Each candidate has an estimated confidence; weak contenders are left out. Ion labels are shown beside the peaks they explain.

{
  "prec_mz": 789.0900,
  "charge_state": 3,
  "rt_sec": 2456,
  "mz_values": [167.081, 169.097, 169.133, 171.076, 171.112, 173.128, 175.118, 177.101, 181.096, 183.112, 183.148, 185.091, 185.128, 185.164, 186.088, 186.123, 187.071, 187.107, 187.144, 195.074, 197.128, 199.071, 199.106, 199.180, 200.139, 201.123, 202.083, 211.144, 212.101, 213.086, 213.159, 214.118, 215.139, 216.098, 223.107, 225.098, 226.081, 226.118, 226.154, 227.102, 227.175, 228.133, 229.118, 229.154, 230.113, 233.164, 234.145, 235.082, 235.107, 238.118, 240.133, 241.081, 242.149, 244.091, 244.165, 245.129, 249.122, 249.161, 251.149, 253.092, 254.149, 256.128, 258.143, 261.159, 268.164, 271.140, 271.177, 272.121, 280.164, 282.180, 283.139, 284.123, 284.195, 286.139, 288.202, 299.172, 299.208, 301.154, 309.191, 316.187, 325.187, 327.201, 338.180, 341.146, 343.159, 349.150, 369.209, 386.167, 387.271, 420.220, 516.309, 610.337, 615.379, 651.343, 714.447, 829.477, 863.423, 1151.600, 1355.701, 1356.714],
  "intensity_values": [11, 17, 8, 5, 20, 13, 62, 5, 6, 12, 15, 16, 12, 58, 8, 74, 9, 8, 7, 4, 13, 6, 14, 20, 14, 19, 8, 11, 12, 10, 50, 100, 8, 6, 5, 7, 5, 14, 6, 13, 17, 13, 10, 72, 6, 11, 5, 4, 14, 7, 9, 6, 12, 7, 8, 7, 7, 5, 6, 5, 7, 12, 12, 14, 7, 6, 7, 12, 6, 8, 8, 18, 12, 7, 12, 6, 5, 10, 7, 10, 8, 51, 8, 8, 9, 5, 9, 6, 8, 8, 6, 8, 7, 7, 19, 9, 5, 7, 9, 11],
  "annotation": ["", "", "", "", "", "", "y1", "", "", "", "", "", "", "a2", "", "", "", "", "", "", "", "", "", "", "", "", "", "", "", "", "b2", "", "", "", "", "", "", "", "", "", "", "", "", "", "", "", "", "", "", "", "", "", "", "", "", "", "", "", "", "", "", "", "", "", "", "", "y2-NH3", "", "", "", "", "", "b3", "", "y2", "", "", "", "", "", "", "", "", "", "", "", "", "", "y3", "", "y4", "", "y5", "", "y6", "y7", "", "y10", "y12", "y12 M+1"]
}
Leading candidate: IVAVDGVNIQGFANHDVVEVLR selected as M+1
Probability correct: 0.80
Could also be: IVAVDGVN[Deamidated]IQGFANHDVVEVLR (0.05)
Protein: InaD-like protein (PATJ, Q8NI35); Location: 418-439; Measured neutral mass: 2364.248 Da (M+1 peak)

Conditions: Origin (species): Homo sapiens. Sample conditions: material: urinary exosomes. The protein sample was treated with trypsin for digestion. Spectra were acquired by HCD fragmentation.